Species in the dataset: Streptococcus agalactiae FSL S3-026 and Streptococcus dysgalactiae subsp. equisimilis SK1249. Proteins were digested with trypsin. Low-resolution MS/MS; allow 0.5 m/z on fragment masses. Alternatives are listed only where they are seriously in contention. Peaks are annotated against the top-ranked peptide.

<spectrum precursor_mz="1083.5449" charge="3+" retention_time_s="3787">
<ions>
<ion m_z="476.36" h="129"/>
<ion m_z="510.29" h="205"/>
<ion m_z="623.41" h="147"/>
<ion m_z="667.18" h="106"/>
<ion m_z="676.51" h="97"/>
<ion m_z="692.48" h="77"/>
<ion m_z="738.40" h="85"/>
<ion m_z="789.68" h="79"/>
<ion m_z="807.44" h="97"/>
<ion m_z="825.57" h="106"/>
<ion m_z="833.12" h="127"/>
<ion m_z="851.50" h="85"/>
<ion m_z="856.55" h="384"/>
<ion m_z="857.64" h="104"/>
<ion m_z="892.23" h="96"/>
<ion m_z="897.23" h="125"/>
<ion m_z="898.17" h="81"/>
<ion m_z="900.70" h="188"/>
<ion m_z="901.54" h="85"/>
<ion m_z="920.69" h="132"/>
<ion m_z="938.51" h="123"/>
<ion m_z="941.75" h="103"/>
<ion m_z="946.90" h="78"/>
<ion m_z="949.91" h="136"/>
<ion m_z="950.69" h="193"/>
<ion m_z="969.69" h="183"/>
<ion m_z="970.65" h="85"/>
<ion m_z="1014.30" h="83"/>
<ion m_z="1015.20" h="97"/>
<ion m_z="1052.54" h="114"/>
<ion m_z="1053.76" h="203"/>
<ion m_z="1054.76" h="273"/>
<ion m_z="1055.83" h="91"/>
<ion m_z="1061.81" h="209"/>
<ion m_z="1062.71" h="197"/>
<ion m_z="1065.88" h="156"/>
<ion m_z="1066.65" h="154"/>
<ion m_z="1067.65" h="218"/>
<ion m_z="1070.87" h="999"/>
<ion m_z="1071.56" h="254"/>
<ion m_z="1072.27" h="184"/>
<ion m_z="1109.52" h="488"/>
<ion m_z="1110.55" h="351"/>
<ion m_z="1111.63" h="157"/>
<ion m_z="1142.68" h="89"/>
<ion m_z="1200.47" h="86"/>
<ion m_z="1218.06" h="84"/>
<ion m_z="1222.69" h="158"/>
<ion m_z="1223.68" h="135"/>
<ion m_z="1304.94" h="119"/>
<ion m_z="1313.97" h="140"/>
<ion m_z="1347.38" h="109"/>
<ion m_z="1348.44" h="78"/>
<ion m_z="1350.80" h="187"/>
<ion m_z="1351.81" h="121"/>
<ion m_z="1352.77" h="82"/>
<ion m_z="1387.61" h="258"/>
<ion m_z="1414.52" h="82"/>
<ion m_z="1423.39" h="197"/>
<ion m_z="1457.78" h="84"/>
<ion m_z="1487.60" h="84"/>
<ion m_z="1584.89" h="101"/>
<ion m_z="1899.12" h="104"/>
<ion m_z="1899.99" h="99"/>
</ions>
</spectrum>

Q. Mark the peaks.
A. [(476.36, "y4"), (623.41, "y5 +F"), (851.50, "y7 +DL"), (938.51, "y8 +S"), (1052.54, "y9 +N"), (1109.52, "y10 +G"), (1222.69, "y11 +I"), (1350.80, "y12 +Q"), (789.68, "y15 2+ +GAV"), (833.12, "y16 2+ +S"), (897.23, "y17 2+ +Q"), (946.90, "y18 2+ +V"), (1218.06, "y24 2+"), (1347.38, "y28 2+"), (1142.68, "b13"), (1584.89, "b17"), (900.70, "b20 2+ +SGA"), (1899.12, "b21 +V"), (1014.30, "b22 2+ +Q"), (1070.87, "b23 2+ +I"), (1313.97, "b28 2+"), (1387.61, "b29 2+ +F"), (1487.60, "b31 2+ +AE"), (1061.81, "b23-H2O 2+"), (1304.94, "b28-H2O 2+"), (1110.55, "y10 13C"), (1223.68, "y11 13C"), (1351.81, "y12 13C"), (1899.99, "b21 13C")]

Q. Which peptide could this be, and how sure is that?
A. TINVQGGGSGTGLSQVQSGAVQIGNSDLFAEEK [near certain]